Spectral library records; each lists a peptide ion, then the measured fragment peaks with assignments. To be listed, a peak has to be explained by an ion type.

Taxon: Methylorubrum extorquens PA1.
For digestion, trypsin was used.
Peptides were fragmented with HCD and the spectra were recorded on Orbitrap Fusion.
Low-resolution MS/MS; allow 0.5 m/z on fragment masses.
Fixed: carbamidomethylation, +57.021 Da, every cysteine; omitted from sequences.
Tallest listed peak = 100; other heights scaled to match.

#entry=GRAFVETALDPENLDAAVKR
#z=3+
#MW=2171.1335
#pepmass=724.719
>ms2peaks
175.18 [9] y1
402.49 [8] y3
416.79 [10] b8++
443.80 [8] y8++
544.44 [16] y5
556.99 [100] y10++
614.63 [13] y11++
642.46 [8] y6-NH3 or b6-H2O
659.40 [34] y6
719.04 [9] parent-H2O+++
832.49 [32] b8
833.45 [12] b8 13C
917.63 [9] a9
1060.59 [43] b10
1061.60 [36] b10 13C
1112.70 [29] y10
1113.64 [9] y10 13C
Probability: 0.99

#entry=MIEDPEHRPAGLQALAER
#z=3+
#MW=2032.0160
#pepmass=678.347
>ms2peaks
175.22 [5] y1
217.17 [48] a2
245.03 [14] b2
489.30 [8] b4
554.17 [11] y15+++
591.40 [15] y11++
660.15 [21] y12++
670.40 [4] y6-NH3
773.21 [100] y14++
830.66 [22] y15++
895.34 [58] y16++
951.90 [10] y17++
1025.62 [5] y10
Probability: 0.99